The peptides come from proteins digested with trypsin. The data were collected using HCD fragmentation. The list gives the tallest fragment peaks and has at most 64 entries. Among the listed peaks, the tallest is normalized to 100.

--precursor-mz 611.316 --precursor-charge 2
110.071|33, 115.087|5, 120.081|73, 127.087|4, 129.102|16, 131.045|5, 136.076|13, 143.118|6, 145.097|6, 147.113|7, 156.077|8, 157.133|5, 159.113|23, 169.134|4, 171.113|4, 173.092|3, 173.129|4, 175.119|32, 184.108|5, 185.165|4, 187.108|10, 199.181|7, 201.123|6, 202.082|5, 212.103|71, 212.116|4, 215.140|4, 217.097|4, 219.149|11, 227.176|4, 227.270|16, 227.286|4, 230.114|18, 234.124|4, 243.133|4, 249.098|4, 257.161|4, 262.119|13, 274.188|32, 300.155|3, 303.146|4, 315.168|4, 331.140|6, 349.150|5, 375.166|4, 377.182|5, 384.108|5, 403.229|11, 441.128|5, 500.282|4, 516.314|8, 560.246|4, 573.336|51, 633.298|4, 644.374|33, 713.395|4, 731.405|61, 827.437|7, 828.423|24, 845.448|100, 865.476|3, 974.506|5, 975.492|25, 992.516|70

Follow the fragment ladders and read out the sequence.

The precursor is at m/z 611.316, its charge is 2+, and its neutral mass is 1220.617 Da.

Start at 19.018 (water plus a proton) and follow the y series from the C-terminus:
y1 175.119: +156.101 = R
y2 274.188: +99.069 = V
y3 403.229: +129.041 = E
y4 516.314: +113.085 = L/I
y5 573.336: +57.022 = G
y6 644.374: +71.038 = A
y7 731.405: +87.031 = S
y8 845.448: +114.043 = N
y9 992.516: +147.068 = F
The gap from the last y ion to the whole peptide (MH+) is 229.11, which corresponds to possibly Q + T

b ions, from the N-terminus, starting at a proton (1.007):
b1 131.045: +130.038 = S with the terminal +43.01
b2 230.114: +99.069 = V
b3 377.182: +147.068 = F

Match: (+43.01)-SVFNSAGLEVR, calculated mass 1220.615 Da. The ladders do not distinguish L from I.

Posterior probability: 85%
Ions assigned: y1 175.119, y2 274.188, y3 403.229, y4 516.314, y5 573.336, y6 644.374, y7 731.405, y8 845.448, y9 992.516, b1 131.045, b2 230.114, b3 377.182, y2-NH3 257.161, y7-H2O 713.395, y8-H2O 827.437, y8-NH3 828.423, y9-H2O 974.506, y9-NH3 975.492, b2-H2O 212.103, b5-H2O 560.246, int. GL-CO 143.118, int. GL 171.113, int. NS 202.082, int. LE-CO 215.140, int. FN-CO 234.124, int. LE 243.133, int. FN 262.119, int. GLE 300.155, int. FNS-H2O 331.140, int. FNS 349.150, imm F 120.081